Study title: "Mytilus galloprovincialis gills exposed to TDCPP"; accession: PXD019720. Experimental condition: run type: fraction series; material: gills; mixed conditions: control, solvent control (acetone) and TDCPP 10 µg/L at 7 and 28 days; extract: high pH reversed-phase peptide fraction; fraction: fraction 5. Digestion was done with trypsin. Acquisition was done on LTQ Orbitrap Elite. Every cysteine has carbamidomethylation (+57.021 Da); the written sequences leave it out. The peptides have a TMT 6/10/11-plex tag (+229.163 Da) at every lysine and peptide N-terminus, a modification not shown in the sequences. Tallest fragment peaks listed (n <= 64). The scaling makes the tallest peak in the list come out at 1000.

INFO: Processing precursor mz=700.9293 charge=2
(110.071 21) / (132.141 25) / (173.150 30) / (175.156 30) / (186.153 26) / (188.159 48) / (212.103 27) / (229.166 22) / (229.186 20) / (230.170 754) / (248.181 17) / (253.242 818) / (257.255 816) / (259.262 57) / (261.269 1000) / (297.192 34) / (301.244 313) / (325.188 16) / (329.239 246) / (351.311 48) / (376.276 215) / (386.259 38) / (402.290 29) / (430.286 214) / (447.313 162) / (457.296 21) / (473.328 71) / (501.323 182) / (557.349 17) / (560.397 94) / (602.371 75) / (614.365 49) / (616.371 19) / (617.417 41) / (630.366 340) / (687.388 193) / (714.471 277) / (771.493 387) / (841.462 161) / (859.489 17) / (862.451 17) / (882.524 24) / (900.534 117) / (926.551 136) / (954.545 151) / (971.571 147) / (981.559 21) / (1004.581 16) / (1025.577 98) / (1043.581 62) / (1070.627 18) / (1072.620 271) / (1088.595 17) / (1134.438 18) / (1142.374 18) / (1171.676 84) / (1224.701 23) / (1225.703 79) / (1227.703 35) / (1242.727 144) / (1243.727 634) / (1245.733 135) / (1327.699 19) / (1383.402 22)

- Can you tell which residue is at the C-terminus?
  The residue is lysine (K).

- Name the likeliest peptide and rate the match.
  1. VTAEGPGLAK (99%)

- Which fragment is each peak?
  int GPG = 212.103; tag ion = 230.170; a1 = 301.244; int GPGL = 325.188; b1 = 329.239; y1 = 376.276; a2 = 402.290; b2 = 430.286; y2 = 447.313; a3 = 473.328; b3 = 501.323; y3 = 560.397; a4 = 602.371; y4 = 617.417; b4 = 630.366; b5 = 687.388; y5 = 714.471; y6 = 771.493; b7 = 841.462; y7-H2O = 882.524; y7 = 900.534; a8 = 926.551; b8 = 954.545; y8 = 971.571; b9 = 1025.577; y9 = 1072.620